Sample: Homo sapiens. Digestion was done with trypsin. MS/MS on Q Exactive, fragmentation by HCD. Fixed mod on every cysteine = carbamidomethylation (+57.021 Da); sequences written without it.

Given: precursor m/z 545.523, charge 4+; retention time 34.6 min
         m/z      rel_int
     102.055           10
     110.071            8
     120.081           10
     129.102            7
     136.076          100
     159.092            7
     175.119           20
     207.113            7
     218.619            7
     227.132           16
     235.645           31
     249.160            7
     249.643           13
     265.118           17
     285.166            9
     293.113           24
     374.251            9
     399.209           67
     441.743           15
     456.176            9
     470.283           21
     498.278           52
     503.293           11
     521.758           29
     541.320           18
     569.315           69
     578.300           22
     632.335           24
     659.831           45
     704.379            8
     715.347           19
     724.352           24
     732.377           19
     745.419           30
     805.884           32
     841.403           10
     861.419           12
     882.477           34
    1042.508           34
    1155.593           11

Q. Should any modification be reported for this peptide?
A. Negative.

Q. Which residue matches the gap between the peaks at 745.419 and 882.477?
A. Measured gap 137.058 versus residue mass 137.059: a match to histidine (H).

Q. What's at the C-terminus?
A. Arginine [R].

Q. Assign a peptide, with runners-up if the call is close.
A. RQNVAYEYLCHLEEAKR - 99%

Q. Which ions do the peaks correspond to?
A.
136.076: imm Y
569.315: b5
399.209: b3
498.278: b4
659.831: y10++
882.477: y7
1042.508: y8
805.884: y12++
745.419: y6
521.758: y8++
293.113: internal-YE
632.335: y5
724.352: y11++
578.300: y9++
470.283: a4
175.119: y1
715.347: b6-NH3
732.377: b6
541.320: a5
265.118: internal-YE-CO
441.743: y7++
249.643: b4++
861.419: b7
1155.593: y9
503.293: y4
841.403: y13++
102.055: imm E
285.166: b2
374.251: y3
456.176: internal-YEY
704.379: a6
110.071: imm H

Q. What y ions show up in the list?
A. y1, y3, y4, y5, y6, y7, y8, y9, y10, y11, y12 and y13.

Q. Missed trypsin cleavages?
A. Count: 2. Location: after R1 and K16.

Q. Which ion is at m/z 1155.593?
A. It is y9 at m/z 1155.593: the last 9 residues (LCHLEEAKR), charge 1+.

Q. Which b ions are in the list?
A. b2, b3, b4, b5, b6 and b7.